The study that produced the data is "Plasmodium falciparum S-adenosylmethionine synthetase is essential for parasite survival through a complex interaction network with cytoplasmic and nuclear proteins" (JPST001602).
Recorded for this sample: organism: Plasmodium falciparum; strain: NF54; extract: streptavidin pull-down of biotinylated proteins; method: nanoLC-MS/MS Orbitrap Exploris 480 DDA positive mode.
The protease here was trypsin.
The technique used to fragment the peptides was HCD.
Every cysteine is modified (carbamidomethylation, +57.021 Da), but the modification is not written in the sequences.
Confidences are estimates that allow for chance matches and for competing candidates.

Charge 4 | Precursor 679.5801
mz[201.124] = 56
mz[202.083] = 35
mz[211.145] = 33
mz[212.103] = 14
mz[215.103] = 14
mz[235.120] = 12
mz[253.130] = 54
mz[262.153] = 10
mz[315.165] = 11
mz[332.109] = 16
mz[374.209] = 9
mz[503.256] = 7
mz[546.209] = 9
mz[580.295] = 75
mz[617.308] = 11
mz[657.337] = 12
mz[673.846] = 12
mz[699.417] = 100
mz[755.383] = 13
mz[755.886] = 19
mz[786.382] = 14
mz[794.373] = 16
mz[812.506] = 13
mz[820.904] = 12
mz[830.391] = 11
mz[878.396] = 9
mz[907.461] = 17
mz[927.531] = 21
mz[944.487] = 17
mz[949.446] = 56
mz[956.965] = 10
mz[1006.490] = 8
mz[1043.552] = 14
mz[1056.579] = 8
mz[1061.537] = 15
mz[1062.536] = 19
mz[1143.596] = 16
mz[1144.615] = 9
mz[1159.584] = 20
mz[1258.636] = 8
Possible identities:
1. DIPNYSISNAMYLNIKDEDDTKR | 0.90
Modified residues: none; Molecular formula: C116H183N31O42S; Theoretical neutral mass: 2714.2858 Da; Precursor error: +2.0 ppm; Cleavages seen: 7 of 22; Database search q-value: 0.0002; Precursor neutral mass: 2714.291 Da; Order not fixed by the main ion series: D1-I7, S8-A10, N14-I15, D17-R23
Fragment annotation: 201.12 -> a2 | 755.89 -> y12++ iso1 | 786.38 -> b7-NH3 | 755.38 -> y12++ | 820.90 -> y13++ | 673.85 -> y11++ | 617.31 -> y10++ | 956.97 -> y16++ | 878.40 -> y7 | 1006.49 -> y8